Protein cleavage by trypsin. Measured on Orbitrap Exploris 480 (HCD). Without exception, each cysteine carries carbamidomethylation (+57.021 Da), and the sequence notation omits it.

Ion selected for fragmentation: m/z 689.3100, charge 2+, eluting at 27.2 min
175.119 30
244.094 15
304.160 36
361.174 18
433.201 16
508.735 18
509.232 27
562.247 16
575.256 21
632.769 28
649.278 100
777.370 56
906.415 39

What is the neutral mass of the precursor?
Multiplying (m/z − 1.00728) by 2 gives a neutral mass of 1376.605 Da.

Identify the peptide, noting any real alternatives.
IDDQEKSEEER, 0.99

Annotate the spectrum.
* 175.119 = y1
* 244.094 = int. DQ
* 304.160 = y2
* 433.201 = y3
* 508.735 = y8-H2O++
* 509.232 = y8-NH3++
* 562.247 = y4
* 575.256 = y9++
* 632.769 = y10++
* 649.278 = y5
* 777.370 = y6
* 906.415 = y7

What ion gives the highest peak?
Ion y5 is the peak at m/z 649.278: the last 5 residues (SEEER), charge 1+.